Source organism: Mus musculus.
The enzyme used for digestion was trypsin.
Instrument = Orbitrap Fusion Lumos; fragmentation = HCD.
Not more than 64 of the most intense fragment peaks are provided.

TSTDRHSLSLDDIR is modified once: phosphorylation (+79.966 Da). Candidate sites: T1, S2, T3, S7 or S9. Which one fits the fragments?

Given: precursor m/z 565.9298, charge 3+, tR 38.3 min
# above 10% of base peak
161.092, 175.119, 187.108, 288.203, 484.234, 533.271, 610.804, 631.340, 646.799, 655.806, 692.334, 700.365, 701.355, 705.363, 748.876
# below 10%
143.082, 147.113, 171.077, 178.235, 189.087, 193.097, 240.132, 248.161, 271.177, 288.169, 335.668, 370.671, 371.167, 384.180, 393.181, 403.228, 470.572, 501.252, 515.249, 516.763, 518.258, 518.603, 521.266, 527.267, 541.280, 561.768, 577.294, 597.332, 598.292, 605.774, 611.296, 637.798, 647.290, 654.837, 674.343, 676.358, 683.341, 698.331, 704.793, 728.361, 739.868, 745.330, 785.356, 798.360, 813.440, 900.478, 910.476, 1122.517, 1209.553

The modification resides on S9; written in full, TSTDRHSLS(+79.97)LDDIR. Agreement with b(7)++ at 393.181 and b(7) at 785.356 is found for S9 but not for S7. With the modification on S9 there is a fit to b(7)++ at 393.181, b(6) at 698.331 and b(7) at 785.356; with it on T3 there is not. A modification at S9 accounts for b(2) at 189.087, b(7)++ at 393.181 and b(6) at 698.331, whereas one at S2 does not.

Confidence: near certain, 99%
Interpreted peaks:
175.12: y(1)
288.20: y(2)
403.23: y(3)
518.26: y(4)
631.34: y(5)
189.09: b(2)
698.33: b(6)
785.36: b(7)
393.18: b(7)++
704.79: b(12)++
271.18: y(2)-NH3
700.37: y(6)-H3PO4
813.44: y(7)-H3PO4
900.48: y(8)-H3PO4
597.33: y(10)-H3PO4++
637.80: y(10)-NH3++
654.84: y(11)-H3PO4++
705.36: y(12)-H3PO4++
748.88: y(13)-H3PO4++
171.08: b(2)-H2O
384.18: b(7)-H2O++
484.23: b(9)-H3PO4++
598.29: b(11)-H3PO4++
655.81: b(12)-H3PO4++
161.09: a(2)
533.27: p-H3PO4+++